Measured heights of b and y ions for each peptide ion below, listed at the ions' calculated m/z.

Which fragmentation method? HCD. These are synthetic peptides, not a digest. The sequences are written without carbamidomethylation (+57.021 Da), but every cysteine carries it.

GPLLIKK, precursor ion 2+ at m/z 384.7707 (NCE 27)
(147.113 | 26) <y1>
(155.081 | 82) <b2>
(268.166 | 39) <b3>
(275.208 | 36) <y2>
(307.734 | 4) <y5++>
(356.260 | 52) <y6++>
(381.250 | 18) <b4>
(388.292 | 41) <y3>
(494.334 | 8) <b5>
(501.376 | 80) <y4>
(614.460 | 100) <y5>
(622.429 | 1) <b6>
(711.513 | 2) <y6>

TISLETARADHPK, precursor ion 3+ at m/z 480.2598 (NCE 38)
(147.113 | 31) <y1>
(191.116 | 1) <y3++>
(215.139 | 19) <b2>
(244.166 | 100) <y2>
(302.171 | 2) <b3>
(381.224 | 10) <y3>
(448.241 | 5) <y8++>
(496.251 | 3) <y4>
(512.762 | 5) <y9++>
(567.289 | 2) <y5>
(569.304 | 7) <y10++>
(612.820 | 47) <y11++>
(669.362 | 4) <y12++>
(794.427 | 3) <y7>
(895.474 | 7) <y8>
(1024.517 | 7) <y9>

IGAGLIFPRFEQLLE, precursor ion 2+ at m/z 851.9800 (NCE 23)
(148.060 | 6) <y1>
(171.113 | 4) <b2>
(242.150 | 7) <b3>
(261.145 | 22) <y2>
(299.171 | 23) <b4>
(412.255 | 43) <b5>
(525.340 | 26) <b6>
(665.369 | 60) <b12++>
(672.408 | 15) <b7>
(721.911 | 100) <b13++>
(769.461 | 8) <b8>
(778.453 | 45) <b14++>
(1031.552 | 52) <y8>
(1178.620 | 61) <y9>
(1201.673 | 10) <b11>
(1291.704 | 36) <y10>
(1329.731 | 15) <b12>
(1442.815 | 9) <b13>

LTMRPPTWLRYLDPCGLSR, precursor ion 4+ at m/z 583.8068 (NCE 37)
(175.119 | 21) <y1>
(215.139 | 10) <b2>
(262.151 | 7) <y2>
(345.174 | 6) <y6++>
(375.235 | 4) <y3>
(432.257 | 31) <y4>
(502.281 | 5) <b4>
(592.287 | 16) <y5>
(626.853 | 6) <b10++>
(675.353 | 4) <y11++>
(689.340 | 100) <y6>
(706.696 | 19) <y17+++>
(708.384 | 5) <b11++>
(740.379 | 48) <y18+++>
(764.927 | 4) <b12++>
(804.367 | 6) <y7>
(822.440 | 46) <b13++>
(867.443 | 6) <y14++>
(915.970 | 17) <y15++>

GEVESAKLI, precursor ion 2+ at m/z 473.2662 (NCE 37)
(132.102 | 19) <y1>
(187.071 | 100) <b2>
(245.186 | 9) <y2>
(286.140 | 14) <b3>
(373.281 | 27) <y3>
(444.318 | 8) <y4>
(531.350 | 19) <y5>
(573.251 | 2) <b6>
(660.393 | 13) <y6>
(759.461 | 4) <y7>
(814.430 | 5) <b8>

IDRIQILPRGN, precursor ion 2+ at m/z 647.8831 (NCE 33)
(133.061 | 12) <y1>
(190.082 | 5) <y2>
(229.118 | 5) <b2>
(385.219 | 20) <b3>
(399.235 | 2) <y7++>
(443.236 | 19) <y4>
(498.303 | 4) <b4>
(533.828 | 100) <y9++>
(553.346 | 29) <b9++>
(556.320 | 14) <y5>
(581.856 | 8) <b10++>
(626.362 | 6) <b5>
(669.404 | 14) <y6>
(739.446 | 14) <b6>
(797.463 | 17) <y7>
(852.530 | 44) <b7>
(910.547 | 17) <y8>

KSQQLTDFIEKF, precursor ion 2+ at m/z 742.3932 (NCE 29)
(166.086 | 5) <y1>
(216.134 | 8) <b2>
(294.181 | 100) <y2>
(344.193 | 8) <b3>
(401.209 | 4) <b7++>
(423.224 | 38) <y3>
(472.251 | 6) <b4>
(474.743 | 5) <b8++>
(531.285 | 3) <b9++>
(536.308 | 10) <y4>
(585.336 | 17) <b5>
(595.806 | 3) <b10++>
(634.830 | 2) <y10++>
(659.854 | 8) <b11++>
(683.376 | 25) <y5>
(686.383 | 12) <b6>
(798.403 | 7) <y6>
(801.410 | 49) <b7>
(899.451 | 17) <y7>
(948.479 | 53) <b8>
(1012.535 | 13) <y8>
(1061.563 | 68) <b9>
(1140.594 | 8) <y9>
(1190.605 | 77) <b10>
(1268.652 | 5) <y10>
(1355.684 | 17) <y11>

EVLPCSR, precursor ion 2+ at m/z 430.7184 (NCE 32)
(175.119 | 3) <y1>
(229.118 | 17) <b2>
(260.121 | 43) <y4++>
(262.151 | 5) <y2>
(316.663 | 3) <y5++>
(422.182 | 14) <y3>
(519.234 | 100) <y4>
(632.318 | 26) <y5>
(731.387 | 1) <y6>

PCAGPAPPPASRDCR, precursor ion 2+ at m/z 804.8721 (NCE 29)
(175.119 | 5) <y1>
(258.091 | 5) <b2>
(329.128 | 5) <b3>
(335.150 | 100) <y2>
(386.149 | 6) <b4>
(528.256 | 5) <y9++>
(554.239 | 17) <b6>
(676.330 | 6) <y13++>
(756.346 | 6) <y14++>
(958.452 | 4) <y8>
(1055.505 | 13) <y9>
(1274.595 | 76) <b13>
(1351.654 | 5) <y13>

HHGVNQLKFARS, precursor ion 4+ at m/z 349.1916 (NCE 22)
(106.050 | 1) <y1>
(138.066 | 11) <b2++>
(166.577 | 4) <b3++>
(216.111 | 6) <b4++>
(240.632 | 10) <y4++>
(262.151 | 3) <y2>
(273.133 | 11) <b5++>
(275.125 | 20) <b2>
(304.679 | 5) <y5++>
(321.851 | 2) <y8+++>
(332.147 | 32) <b3>
(333.188 | 21) <y3>
(337.162 | 30) <b6++>
(354.526 | 1) <b9+++>
(361.221 | 7) <y6++>
(373.880 | 1) <y10+++>
(393.704 | 4) <b7++>
(419.567 | 1) <y11+++>
(425.251 | 8) <y7++>
(430.239 | 5) <b11+++>
(431.215 | 11) <b4>
(457.751 | 1) <b8++>
(480.257 | 82) <y4>
(482.272 | 100) <y8++>
(531.806 | 7) <y9++>
(545.258 | 9) <b5>
(560.317 | 9) <y10++>
(608.352 | 20) <y5>
(673.316 | 17) <b6>
(721.436 | 10) <y6>
(786.401 | 5) <b7>

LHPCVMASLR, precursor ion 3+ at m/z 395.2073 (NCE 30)
(175.119 | 28) <y1>
(251.150 | 37) <b2>
(254.620 | 1) <b4++>
(288.203 | 7) <y2>
(304.155 | 1) <b5++>
(348.203 | 1) <b3>
(375.235 | 34) <y3>
(446.272 | 100) <y4>
(508.234 | 26) <b4>
(577.313 | 43) <y5>
(607.302 | 24) <b5>
(676.381 | 3) <y6>
(738.343 | 3) <b6>
(836.412 | 1) <y7>

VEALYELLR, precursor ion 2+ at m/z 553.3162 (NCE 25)
(175.119 | 6) <y1>
(229.118 | 91) <b2>
(288.203 | 6) <y2>
(300.155 | 55) <b3>
(347.200 | 3) <y5++>
(401.287 | 8) <y3>
(403.742 | 2) <y6++>
(413.239 | 10) <b4>
(439.261 | 3) <y7++>
(503.782 | 2) <y8++>
(530.330 | 23) <y4>
(576.303 | 2) <b5>
(693.393 | 65) <y5>
(705.345 | 1) <b6>
(806.477 | 29) <y6>
(818.429 | 1) <b7>
(877.514 | 100) <y7>
(931.513 | 1) <b8>
(1006.557 | 14) <y8>